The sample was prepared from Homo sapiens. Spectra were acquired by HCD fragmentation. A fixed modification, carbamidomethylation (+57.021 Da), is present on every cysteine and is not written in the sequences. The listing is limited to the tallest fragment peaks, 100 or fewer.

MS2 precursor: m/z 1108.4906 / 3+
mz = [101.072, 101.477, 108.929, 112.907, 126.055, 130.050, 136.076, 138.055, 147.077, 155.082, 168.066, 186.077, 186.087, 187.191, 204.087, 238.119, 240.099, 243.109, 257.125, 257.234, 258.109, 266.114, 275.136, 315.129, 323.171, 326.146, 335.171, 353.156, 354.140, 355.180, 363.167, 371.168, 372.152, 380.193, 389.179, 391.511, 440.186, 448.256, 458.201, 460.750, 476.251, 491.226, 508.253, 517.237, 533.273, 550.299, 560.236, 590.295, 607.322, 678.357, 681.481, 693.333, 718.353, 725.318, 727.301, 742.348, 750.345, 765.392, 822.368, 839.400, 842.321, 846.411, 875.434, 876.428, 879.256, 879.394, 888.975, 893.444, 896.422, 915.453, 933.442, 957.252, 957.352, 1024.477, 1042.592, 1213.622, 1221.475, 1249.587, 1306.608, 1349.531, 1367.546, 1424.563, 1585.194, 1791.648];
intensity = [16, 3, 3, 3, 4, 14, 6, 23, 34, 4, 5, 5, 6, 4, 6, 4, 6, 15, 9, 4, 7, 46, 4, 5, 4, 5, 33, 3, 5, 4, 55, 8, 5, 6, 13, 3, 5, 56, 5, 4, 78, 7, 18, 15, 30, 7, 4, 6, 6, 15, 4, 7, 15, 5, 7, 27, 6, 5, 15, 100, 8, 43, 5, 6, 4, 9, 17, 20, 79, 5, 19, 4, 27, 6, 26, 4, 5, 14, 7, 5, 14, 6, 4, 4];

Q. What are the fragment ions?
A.
* 147.08 = y1
* 275.14 = y2
* 389.18 = y4
* 517.24 = y5
* 742.35 = y7
* 839.40 = y8
* 896.42 = y9
* 1024.48 = y10
* 1249.59 = y12
* 1306.61 = y13
* 266.11 = b3
* 363.17 = b4
* 476.25 = b5
* 533.27 = b6
* 590.30 = b7
* 718.35 = b8
* 846.41 = b9
* 933.44 = b10
* 130.05 = y1-NH3
* 257.13 = y2-H2O
* 258.11 = y2-NH3
* 315.13 = y3-NH3
* 371.17 = y4-H2O
* 372.15 = y4-NH3
* 725.32 = y7-NH3
* 822.37 = y8-NH3
* 879.39 = y9-NH3
* 238.12 = a3
* 335.17 = a4
* 448.26 = a5
* 155.08 = internal-GP
* 186.09 = internal-GQ
* 243.11 = internal-NQ
* 323.17 = internal-PPQ
* 380.19 = internal-QGPP
* 508.25 = internal-PQQGP
* 550.30 = internal-PPLGGQ
* 101.07 = immonium Q

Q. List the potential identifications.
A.
1. [-17.0265]-QGPPLGGQQSQPSAGDGNQDDGPQQGPPQQGGQQ (very strong, 99%)